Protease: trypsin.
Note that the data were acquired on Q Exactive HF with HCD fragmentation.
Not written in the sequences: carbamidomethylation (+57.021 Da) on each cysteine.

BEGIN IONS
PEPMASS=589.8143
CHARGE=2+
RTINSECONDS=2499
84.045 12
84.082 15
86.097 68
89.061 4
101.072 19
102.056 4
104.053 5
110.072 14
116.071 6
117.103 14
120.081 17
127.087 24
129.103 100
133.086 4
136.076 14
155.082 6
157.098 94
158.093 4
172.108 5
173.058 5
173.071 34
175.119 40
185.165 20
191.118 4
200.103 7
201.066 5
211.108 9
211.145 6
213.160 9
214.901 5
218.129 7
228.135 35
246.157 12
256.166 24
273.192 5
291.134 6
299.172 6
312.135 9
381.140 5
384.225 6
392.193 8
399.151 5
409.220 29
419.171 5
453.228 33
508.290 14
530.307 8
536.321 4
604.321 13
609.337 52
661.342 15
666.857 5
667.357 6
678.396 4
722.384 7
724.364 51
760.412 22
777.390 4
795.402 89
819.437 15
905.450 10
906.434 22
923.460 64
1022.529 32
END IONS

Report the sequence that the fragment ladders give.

Given a precursor m/z of 589.8143 and a charge of 2+, the neutral mass equals 1177.614 Da.

The y ladder begins at 19.018 (water plus a proton) and is read from the C-terminus:
y1 175.119: +156.101 = R
y2 246.157: +71.038 = A
y3 409.220: +163.063 = Y
y4 508.290: +99.070 = V
y5 609.337: +101.047 = T
y6 724.364: +115.027 = D
y7 795.402: +71.038 = A
y8 923.460: +128.058 = Q
y9 1022.529: +99.069 = V
What is left from the last y ion to MH+: 156.09 = maybe R, or G + V; order not shown

b series (read from the N-terminus; start 1.007, a proton):
b? 157.098: +156.091 = maybe R, or G + V; order not shown
b? 256.166: +99.068 = V
b? 384.225: +128.059 = Q

Combined: [gap 156.091]VQADTVYAR. These steps give only the mass of each gap.

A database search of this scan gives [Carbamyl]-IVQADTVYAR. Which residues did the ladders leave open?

[Carbamyl]-I weighs 156.090, for the gap of 156.091.
The peptide's calculated mass is 1177.609 Da.

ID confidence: very likely, 90%
Peak labels:
m/z 84.045: Q-NH3 immonium
m/z 86.097: L/I immonium
m/z 101.072: Q immonium
m/z 129.103: a1
m/z 136.076: Y immonium
m/z 157.098: b1
m/z 158.093: y1-NH3
m/z 172.108: int. QA-CO
m/z 175.119: y1
m/z 200.103: int. QA
m/z 228.135: int. VQ
m/z 246.157: y2
m/z 256.166: b2
m/z 299.172: int. VQA
m/z 384.225: b3
m/z 392.193: y3-NH3
m/z 409.220: y3
m/z 453.228: y8-H2O²⁺
m/z 508.290: y4
m/z 609.337: y5
m/z 724.364: y6
m/z 777.390: y7-H2O
m/z 795.402: y7
m/z 905.450: y8-H2O
m/z 906.434: y8-NH3
m/z 923.460: y8
m/z 1022.529: y9